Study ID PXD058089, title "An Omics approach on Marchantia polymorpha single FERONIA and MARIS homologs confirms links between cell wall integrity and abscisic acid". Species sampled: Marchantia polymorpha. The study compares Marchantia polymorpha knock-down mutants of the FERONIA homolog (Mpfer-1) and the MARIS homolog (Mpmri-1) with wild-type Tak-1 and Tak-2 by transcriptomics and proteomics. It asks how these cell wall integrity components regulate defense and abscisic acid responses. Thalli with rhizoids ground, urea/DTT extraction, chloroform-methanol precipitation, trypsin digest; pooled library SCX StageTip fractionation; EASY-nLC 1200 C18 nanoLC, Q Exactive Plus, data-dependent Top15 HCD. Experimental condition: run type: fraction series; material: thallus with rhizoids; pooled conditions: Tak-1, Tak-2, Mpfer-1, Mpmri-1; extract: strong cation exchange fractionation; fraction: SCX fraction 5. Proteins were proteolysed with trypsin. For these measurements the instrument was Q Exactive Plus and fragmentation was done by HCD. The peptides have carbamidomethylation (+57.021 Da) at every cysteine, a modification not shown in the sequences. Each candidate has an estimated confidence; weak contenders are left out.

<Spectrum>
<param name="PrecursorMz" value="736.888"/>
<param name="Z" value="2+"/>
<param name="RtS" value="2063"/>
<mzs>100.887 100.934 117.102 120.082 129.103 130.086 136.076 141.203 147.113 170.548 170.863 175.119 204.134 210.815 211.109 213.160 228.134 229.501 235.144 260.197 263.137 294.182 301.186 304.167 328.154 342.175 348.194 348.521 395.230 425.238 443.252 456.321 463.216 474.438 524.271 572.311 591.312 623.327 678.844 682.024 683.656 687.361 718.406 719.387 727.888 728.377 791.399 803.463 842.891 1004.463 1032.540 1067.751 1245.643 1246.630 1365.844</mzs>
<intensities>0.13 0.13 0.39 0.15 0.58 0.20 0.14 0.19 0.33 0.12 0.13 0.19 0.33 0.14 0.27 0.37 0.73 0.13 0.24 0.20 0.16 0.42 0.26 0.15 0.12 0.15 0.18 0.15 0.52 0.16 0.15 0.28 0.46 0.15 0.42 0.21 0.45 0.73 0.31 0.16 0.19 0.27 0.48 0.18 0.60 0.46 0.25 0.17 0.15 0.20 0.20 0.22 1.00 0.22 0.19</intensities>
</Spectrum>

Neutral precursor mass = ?
Take the m/z, subtract 1.00728, multiply what remains by 2, and you get 1471.761 Da.

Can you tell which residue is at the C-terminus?
That is lysine (K).

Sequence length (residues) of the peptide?
The peptide is 15 residues long.

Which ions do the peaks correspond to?
  147.113 y1 +K
  204.134 y2 +G
  463.216 y5 +N[+0.9840]GS
  591.312 y6 +K
  803.463 y8 +LV
  1032.540 y10 +ND
  1245.643 y13 +GGV
  623.327 y13(2+)
  687.361 y14(2+) +Q
  228.134 b2 +VQ
  342.175 b4 +GG
  129.103 y1-H2O
  130.086 y1-NH3
  678.844 y14-NH3(2+)
  211.109 b2-NH3
  727.888 precursor-H2O(2+)
  728.377 precursor-NH3(2+)
  213.160 int(LV)

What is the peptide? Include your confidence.
VQGGVNDLVKN[+0.9840]GSGK
Estimated confidence: almost certain, 98%

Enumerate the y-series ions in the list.
y1, y2, y5, y6, y8, y10, y13 and y14.

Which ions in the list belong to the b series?
b2 and b4.

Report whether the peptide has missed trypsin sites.
1: after K10.

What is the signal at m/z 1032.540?
The m/z 1032.540 peak is y10, meaning the last 10 residues (NDLVKNGSGK), charge 1+.